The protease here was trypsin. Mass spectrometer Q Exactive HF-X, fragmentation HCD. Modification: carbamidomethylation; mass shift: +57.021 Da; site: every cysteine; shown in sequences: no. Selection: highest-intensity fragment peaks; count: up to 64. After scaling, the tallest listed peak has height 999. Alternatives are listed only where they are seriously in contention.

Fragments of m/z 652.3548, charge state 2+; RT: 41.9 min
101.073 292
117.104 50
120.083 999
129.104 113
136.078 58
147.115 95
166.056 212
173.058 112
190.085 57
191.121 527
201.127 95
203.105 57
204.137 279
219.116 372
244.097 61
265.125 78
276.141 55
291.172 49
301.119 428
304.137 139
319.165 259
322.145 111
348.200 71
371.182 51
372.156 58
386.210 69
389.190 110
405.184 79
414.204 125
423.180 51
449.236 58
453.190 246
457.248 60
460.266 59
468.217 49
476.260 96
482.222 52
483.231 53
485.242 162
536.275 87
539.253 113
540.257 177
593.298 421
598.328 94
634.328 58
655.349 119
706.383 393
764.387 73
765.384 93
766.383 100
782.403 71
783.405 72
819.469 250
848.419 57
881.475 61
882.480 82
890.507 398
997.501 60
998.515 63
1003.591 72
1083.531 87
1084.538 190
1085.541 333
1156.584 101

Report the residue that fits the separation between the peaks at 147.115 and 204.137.
The gap is 57.022, which matches glycine (G), residue mass 57.021.

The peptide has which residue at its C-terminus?
K = lysine.

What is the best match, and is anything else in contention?
GDQIAIIGSTGSGK
Estimated probability: 99%

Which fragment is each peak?
101.073 [imm. Q], 129.104 [y1-H2O], 147.115 [y1], 173.058 [b2], 204.137 [y2], 291.172 [y3], 301.119 [b3], 386.210 [a4], 414.204 [b4], 457.248 [a5], 468.217 [b5-NH3], 485.242 [b5], 536.275 [y6], 593.298 [y7], 598.328 [b6], 706.383 [y8], 819.469 [y9], 890.507 [y10], 1003.591 [y11]

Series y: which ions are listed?
y1, y2, y3, y6, y7, y8, y9, y10 and y11.

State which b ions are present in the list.
b2, b3, b4, b5 and b6.

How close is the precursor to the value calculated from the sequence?
theoretical_mz=652.3462; error=+13.1 ppm.